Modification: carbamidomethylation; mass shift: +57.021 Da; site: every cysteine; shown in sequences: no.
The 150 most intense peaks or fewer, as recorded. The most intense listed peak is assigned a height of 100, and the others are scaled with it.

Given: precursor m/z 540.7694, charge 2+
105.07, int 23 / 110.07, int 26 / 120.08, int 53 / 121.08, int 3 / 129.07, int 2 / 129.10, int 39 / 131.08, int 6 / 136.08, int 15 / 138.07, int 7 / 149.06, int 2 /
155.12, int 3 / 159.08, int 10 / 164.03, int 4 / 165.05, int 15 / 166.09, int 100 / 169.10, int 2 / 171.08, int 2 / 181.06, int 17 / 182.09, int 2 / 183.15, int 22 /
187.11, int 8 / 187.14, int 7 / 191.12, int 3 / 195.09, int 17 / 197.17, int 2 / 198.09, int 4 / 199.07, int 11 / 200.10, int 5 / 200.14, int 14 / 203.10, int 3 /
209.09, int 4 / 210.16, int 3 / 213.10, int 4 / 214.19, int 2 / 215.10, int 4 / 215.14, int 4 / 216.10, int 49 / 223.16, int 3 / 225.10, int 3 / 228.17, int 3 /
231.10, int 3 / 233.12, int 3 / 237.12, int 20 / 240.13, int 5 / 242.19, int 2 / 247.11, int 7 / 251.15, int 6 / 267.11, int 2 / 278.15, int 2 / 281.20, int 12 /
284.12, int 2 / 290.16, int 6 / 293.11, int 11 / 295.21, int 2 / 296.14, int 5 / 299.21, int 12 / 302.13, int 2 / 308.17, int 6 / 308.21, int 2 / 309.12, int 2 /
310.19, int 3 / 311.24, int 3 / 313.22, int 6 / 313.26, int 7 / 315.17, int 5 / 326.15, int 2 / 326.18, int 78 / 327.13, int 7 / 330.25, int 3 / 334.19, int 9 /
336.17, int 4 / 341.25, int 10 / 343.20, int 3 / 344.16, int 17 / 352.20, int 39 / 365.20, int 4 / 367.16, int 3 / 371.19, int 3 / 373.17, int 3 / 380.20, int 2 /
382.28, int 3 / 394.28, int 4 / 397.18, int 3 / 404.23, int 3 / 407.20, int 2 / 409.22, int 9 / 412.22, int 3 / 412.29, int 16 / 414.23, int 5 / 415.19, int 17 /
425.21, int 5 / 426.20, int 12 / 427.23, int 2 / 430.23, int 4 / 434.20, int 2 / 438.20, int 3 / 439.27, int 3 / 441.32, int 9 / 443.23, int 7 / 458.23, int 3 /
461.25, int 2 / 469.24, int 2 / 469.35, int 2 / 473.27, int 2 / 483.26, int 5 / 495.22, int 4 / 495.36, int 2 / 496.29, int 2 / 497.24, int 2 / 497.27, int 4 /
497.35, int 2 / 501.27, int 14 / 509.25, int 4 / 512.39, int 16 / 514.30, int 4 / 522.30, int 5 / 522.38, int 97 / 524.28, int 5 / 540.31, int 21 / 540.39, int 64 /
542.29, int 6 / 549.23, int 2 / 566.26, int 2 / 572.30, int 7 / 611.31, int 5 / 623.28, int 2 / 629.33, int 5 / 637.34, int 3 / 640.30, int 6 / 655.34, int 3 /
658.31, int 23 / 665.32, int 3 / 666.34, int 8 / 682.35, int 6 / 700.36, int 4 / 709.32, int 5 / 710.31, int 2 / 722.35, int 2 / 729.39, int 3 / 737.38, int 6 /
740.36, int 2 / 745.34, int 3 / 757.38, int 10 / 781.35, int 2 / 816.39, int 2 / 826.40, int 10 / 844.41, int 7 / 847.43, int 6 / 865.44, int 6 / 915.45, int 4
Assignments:
166.09 → y1+
120.08 → immonium F
216.10 → b2+
658.31 → b6+
237.12 → y2+
415.19 → b4+
344.16 → b3+
199.07 → b2-NH3+
757.38 → b7+
826.40 → b8-H2O+
666.34 → y6+
844.41 → b8+
327.13 → b3-NH3+
443.23 → int. QAKD
865.44 → y8+
737.38 → y7+
847.43 → y8-H2O+
640.30 → b6-H2O+
315.17 → int. AKD
414.23 → int. AKDV
430.23 → int. KDVS
198.09 → b2-H2O+
915.45 → b9+
343.20 → int. KDV
121.08 → immonium F 13C
729.39 → a7+
373.17 → int. DVSA
397.18 → b4-H2O+
458.23 → b9++
740.36 → b7-NH3+
284.12 → int. DVS-H2O
326.15 → b3-H2O+
302.13 → int. DVS
Matches:
* SQQAKDVSAF 0.99
Chemical formula: C46H73N13O17
Monoisotopic mass: 1079.5247 Da
Mass error: -0.5 ppm
Backbone bonds with an ion: 7 of 9
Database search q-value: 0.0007
Organism: Caenorhabditis elegans

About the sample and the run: Organism(s): Caenorhabditis elegans. Sample details: strain: syp-4::ha(ie29); gfp::cosa-1(meIs8); genotype: HA-tagged SYP-4, GFP-tagged COSA-1; material: meiotic nuclei from germline; time: young adult (48 hours after L1); medium: peptone-enriched nematode growth medium with E. coli OP50; treatment: bait: anti-HA antibody (SYP-4::HA); extract: anti-HA immunoprecipitation, in-gel digestion. The protein sample was treated with chymotrypsin for digestion.